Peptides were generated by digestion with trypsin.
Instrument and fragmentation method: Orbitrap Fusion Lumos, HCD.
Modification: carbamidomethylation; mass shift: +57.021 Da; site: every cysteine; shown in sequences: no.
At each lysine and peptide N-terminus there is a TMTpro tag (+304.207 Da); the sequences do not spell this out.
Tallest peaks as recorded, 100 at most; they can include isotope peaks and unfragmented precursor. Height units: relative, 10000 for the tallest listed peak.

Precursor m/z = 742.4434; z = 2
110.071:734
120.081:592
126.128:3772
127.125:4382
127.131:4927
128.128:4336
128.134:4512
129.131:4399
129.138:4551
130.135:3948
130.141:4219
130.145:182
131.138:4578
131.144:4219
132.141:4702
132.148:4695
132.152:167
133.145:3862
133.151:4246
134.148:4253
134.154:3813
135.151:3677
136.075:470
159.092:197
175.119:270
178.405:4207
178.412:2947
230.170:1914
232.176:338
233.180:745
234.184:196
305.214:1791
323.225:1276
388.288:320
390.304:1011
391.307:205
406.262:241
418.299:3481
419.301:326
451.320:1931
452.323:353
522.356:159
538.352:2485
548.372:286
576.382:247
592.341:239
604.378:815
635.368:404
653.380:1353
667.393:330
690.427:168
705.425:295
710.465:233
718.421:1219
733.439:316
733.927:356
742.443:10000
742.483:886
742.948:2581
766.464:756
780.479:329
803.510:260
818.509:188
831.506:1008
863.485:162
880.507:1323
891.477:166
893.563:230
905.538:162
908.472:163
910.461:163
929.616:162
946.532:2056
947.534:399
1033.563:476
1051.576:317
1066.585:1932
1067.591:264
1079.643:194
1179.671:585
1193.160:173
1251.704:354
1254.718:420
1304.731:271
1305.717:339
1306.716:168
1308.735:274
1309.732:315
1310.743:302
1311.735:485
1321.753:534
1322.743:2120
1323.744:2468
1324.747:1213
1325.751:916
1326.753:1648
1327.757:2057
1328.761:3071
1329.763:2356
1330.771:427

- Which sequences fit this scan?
  LWNLDSK [near certain]

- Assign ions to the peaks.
  reporter ion (126.13) | reporter ion (127.13) | reporter ion (127.13) | reporter ion (128.13) | reporter ion (128.13) | reporter ion (129.13) | reporter ion (129.14) | reporter ion (130.14) | reporter ion (130.14) | reporter ion (130.15) | reporter ion (131.14) | reporter ion (131.14) | reporter ion (132.14) | reporter ion (132.15) | reporter ion (132.15) | reporter ion (133.15) | reporter ion (133.15) | reporter ion (134.15) | reporter ion (134.15) | reporter ion (135.15) | imm(W) (159.09) | tag ion (305.21) | a1 (390.30) | a1 iso1 (391.31) | b1 (418.30) | b1 iso1 (419.30) | y1 (451.32) | y1 iso1 (452.32) | y2 (538.35) | a2 (576.38) | b2 (604.38) | y3-H2O (635.37) | y3 (653.38) | a3 (690.43) | b3 (718.42) | parent-H2O(2+) (733.44) | parent-NH3(2+) (733.93) | parent(2+) (742.44) | parent(2+) iso1 (742.95) | y4 (766.46) | a4 (803.51) | b4 (831.51) | y5-NH3 (863.49) | y5 (880.51) | b5 (946.53) | b5 iso1 (947.53) | b6 (1033.56) | y6 (1066.59) | y6 iso1 (1067.59)